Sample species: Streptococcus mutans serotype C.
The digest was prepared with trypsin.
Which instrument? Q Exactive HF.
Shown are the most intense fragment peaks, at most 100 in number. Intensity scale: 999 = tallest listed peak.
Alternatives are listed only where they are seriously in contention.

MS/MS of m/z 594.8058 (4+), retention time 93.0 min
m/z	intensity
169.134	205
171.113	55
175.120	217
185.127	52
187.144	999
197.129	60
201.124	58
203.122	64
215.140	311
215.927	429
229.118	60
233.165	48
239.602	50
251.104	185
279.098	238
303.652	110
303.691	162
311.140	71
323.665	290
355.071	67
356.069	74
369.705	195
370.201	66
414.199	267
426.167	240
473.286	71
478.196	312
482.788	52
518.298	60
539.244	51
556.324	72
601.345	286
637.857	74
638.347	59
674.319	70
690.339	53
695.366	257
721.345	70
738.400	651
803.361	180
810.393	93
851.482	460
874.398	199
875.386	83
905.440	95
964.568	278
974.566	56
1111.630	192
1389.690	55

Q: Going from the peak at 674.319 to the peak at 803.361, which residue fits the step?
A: The residue mass of glutamate (E) is 129.043, which matches the gap of 129.042.

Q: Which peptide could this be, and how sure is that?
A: KSDM(+15.99)PVEAIDYFLLHQANIR - 99%

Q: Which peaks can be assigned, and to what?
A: y1 175.120; y4 473.286; y5 601.345; y6 738.400; y6++ 369.705; y7 851.482; y8 964.568; y8++ 482.788; y9 1111.630; y9++ 556.324; y10++ 637.857; y11++ 695.366; b4 478.196; b4++ 239.602; b6 674.319; b7 803.361; b8 874.398; b4-CH4SO 414.199; internal PV-CO 169.134; internal AI 185.127; internal PV 197.129; internal VE-CO 201.124; internal VE 229.118; internal DY-CO 251.104; internal DY 279.098; internal YF 311.140; internal DYF 426.167

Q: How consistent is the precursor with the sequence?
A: The calculated m/z comes out at 594.8059, for an error of -0.1 ppm.

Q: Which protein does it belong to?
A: Beta-ketoacyl-[acyl-carrier-protein] synthase III (fabH, Q8DSN2), residues 236 to 255.

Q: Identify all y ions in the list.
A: y1, y4, y5, y6, y7, y8, y9, y10 and y11.